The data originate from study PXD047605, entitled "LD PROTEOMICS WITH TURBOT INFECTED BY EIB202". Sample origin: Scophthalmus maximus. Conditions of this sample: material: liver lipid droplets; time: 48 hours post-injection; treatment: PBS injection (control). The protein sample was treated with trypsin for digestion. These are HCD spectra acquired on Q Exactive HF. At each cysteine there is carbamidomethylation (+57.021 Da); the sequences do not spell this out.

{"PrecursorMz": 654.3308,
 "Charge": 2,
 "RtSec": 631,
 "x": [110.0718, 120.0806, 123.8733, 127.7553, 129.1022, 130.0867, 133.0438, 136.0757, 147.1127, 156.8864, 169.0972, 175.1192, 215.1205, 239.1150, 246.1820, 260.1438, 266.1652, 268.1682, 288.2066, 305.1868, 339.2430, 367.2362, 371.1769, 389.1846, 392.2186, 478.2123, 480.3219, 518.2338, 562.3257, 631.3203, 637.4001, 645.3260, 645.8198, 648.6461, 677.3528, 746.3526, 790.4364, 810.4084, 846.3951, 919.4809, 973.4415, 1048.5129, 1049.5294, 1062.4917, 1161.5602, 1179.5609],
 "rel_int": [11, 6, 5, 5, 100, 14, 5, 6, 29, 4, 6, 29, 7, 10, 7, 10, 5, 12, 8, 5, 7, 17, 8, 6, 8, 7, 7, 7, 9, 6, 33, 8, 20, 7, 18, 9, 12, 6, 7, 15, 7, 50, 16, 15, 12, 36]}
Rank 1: KMEEIDASSAVK
Conf.: 0.99
Formula: C54H94N14O21S
Monoisotopic mass: 1306.6439 Da
Precursor mass error: +2.4 ppm
Matched intensity: 62%
Bonds covered: 8 of 11
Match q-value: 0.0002
Neutral mass: 1306.647 Da
Interpreted peaks: 129.10 y1-18; 1048.51 y10; 1179.56 y11; 147.11 y1; 645.82 precursor-17^2; 677.35 y7; 919.48 y9; 1062.49 b10; 130.09 y1-17; 1161.56 b11; 790.44 y8; 260.14 b2; 562.33 y6; 746.35 b6; 371.18 b3-18; 645.33 precursor-18^2; 973.44 b9-18; 518.23 b4; 246.18 y2; 631.32 b5; 389.18 b3